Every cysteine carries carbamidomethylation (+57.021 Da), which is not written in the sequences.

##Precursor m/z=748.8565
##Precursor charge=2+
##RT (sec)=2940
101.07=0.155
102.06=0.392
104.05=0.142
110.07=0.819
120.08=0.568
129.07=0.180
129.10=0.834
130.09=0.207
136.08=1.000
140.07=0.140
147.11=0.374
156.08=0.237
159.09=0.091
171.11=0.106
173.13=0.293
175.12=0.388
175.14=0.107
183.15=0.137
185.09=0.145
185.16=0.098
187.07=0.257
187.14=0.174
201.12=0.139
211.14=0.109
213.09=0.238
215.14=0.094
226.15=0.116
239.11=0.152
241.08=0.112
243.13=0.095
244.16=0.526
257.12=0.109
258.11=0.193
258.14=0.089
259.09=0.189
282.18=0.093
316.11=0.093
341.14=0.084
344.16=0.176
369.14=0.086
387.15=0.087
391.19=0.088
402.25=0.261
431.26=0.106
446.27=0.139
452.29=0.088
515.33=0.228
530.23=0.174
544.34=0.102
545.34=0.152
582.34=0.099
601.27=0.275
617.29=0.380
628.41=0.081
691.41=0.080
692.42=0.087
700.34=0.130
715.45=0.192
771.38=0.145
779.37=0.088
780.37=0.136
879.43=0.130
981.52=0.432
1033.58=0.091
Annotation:
- y1 +H, 156.08
- y2 +T, 257.12
- y3 +S, 344.16
- y4 +W, 530.23
- y5 +A, 601.27
- y6 +V, 700.34
- y7 +A, 771.38
- y9 +PL, 981.52
- b2 +AG, 129.07
- b3 +E, 258.11
- b4 +E, 387.15
- y2-H2O, 239.11
- b4-H2O, 369.14
- a2, 101.07
- int PLA, 282.18
- int GEE, 316.11
- int PLAVA, 452.29
- E immonium, 102.06
- H immonium, 110.07
- W immonium, 159.09
Interpretation: AGEEEPLAVAWSTH - very strong
Elemental formula: C66H97N17O23 | Theoretical neutral mass: 1495.6943 Da | Share of listed intensity explained: 31% | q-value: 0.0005 | Neutral mass: 1495.698 Da

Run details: Digestion protease: trypsin. For these measurements the instrument was Q Exactive HF-X.